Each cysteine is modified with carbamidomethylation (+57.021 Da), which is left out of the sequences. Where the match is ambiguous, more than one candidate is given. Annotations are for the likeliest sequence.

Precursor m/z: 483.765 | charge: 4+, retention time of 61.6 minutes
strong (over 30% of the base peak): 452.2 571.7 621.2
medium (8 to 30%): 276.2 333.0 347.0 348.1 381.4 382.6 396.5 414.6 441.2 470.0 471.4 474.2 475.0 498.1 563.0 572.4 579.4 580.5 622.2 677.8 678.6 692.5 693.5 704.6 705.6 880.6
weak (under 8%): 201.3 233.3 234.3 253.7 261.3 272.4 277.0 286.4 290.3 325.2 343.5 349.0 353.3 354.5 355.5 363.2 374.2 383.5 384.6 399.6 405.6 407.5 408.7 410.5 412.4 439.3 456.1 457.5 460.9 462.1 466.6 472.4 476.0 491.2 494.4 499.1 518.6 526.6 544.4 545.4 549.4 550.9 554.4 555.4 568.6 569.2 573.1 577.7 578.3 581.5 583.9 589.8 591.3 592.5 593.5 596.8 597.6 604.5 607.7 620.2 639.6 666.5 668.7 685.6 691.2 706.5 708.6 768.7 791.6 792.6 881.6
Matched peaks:
y8: 880.6
y8++: 441.2
y9++ +N: 498.1
y10++ +F: 571.7
y11++ +V: 621.2
y11+++: 414.6
y12++ +I: 677.8
y12+++: 452.2
b6: 579.4
b7 +I: 692.5
b7++: 347.0
b8++ +V: 396.5
b9++ +F: 470.0
b4 or y10+++: 381.4
b6 iso1: 580.5
b7 iso1: 693.5
y8 iso1: 881.6
ID: DAHGVVIVFNADIPSHLK (99%)
Calculated mass: 1931.0265 Da; Matched intensity: 51%; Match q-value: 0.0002; Precursor neutral mass: 1931.031 Da; Order not fixed by the main ion series: D1-V6, A11-K18

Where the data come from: This sample is of Mus musculus origin. Enzyme used for proteolysis: trypsin. Spectra were recorded on LTQ Orbitrap using CID fragmentation. Low-resolution MS/MS; allow 0.5 m/z on fragment masses.